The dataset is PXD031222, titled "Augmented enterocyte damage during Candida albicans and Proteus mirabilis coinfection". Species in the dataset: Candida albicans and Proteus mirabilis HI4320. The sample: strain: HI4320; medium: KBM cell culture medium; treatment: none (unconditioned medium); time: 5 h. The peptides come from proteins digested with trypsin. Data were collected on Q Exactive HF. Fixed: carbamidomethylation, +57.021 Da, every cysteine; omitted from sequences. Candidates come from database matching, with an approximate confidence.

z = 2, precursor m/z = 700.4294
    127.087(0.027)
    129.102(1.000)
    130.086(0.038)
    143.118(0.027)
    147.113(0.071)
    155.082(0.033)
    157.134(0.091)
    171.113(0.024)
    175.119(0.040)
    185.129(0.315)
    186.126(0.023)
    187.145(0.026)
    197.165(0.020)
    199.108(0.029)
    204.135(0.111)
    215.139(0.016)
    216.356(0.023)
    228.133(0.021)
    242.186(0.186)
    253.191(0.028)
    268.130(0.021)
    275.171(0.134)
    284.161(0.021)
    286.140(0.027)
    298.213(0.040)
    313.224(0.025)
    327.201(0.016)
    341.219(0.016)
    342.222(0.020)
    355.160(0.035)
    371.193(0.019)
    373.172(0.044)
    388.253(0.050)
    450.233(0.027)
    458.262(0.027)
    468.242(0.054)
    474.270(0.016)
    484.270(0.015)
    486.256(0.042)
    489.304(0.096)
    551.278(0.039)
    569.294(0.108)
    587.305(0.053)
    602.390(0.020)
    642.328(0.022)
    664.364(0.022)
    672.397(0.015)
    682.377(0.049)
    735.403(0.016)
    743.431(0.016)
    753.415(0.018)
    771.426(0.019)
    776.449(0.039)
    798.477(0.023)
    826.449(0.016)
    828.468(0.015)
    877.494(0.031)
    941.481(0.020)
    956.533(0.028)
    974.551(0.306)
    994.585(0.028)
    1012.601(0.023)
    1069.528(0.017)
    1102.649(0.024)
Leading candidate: IALKPTSSITIAGK
Probability: 0.99
Modifications: none
Monoisotopic mass: 1398.8446 Da
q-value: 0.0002
Protein: Chorismate synthase (aroC, B4EZG9)
What each peak is: 129.102 y1-H2O, 185.129 b2, 974.551 y10, 275.171 y3, 204.135 y2, 489.304 y5, 157.134 a2, 147.113 y1, 587.305 int. PTSSIT, 388.253 y4, 373.172 int. PTSS, 486.256 int. PTSSI, 298.213 b3, 776.449 y8, 130.086 y1-NH3, 877.494 y9, 956.533 y10-H2O, 994.585 b10-H2O, 286.140 int. PTS, 313.224 int. ALK, 1102.649 y11, 186.126 y2-H2O, 798.477 b8, 1012.601 b10, 268.130 int. PTS-H2O, 602.390 y6, 327.201 int. KPT, 672.397 y7-NH3